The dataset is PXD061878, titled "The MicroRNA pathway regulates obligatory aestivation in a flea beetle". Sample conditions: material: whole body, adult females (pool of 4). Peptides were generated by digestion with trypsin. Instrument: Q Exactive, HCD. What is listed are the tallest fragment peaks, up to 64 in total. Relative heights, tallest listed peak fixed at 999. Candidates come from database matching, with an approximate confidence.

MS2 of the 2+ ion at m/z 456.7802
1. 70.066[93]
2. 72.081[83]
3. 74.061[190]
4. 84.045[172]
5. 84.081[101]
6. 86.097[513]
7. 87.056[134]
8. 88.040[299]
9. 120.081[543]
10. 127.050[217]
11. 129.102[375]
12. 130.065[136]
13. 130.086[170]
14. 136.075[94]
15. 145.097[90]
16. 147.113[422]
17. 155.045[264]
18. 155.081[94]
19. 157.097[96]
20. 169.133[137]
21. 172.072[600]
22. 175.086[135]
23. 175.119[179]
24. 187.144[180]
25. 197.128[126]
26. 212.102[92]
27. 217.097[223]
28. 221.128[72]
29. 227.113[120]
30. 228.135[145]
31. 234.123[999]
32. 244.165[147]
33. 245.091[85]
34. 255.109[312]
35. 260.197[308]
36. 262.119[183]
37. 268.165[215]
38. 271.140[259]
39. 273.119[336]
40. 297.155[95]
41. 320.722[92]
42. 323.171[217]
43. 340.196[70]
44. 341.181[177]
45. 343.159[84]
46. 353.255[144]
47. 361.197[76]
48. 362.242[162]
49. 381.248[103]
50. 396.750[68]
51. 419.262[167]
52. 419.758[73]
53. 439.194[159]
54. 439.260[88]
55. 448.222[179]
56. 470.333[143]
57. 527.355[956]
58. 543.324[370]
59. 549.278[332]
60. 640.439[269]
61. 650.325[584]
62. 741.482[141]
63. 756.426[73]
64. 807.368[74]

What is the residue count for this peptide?
9 residues in total.

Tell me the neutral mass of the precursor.
(m/z − 1.00728) × 2 = 911.546 Da.

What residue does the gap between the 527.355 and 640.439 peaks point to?
Observed 113.084, residue mass 113.084, matched to leucine or isoleucine (L/I).

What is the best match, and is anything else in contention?
GNTIGPIIK
How sure: confident
Alternatives: -

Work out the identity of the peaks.
y1 +K 147.113; y2 +I 260.197; y4 +PI 470.333; y5 +G 527.355; y6 +I 640.439; y6^2+ 320.722; y7 +T 741.482; b2 +GN 172.072; b3 +T 273.119; y1-H2O 129.102; y1-NH3 130.086; y7-H2O^2+ 362.242; y8-H2O^2+ 419.262; y8-NH3^2+ 419.758; b2-NH3 155.045; b3-H2O 255.109; internal IGP 268.165; internal IGPI 381.248; immonium P 70.066; immonium T 74.061; immonium K-NH3 84.081; immonium L/I 86.097; immonium N 87.056

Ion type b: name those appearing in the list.
b2 and b3.

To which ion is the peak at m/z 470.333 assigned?
Assignment for m/z 470.333: y4, i.e. the last 4 residues (PIIK), charge 1+.

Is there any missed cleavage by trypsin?
Missed sites: 0.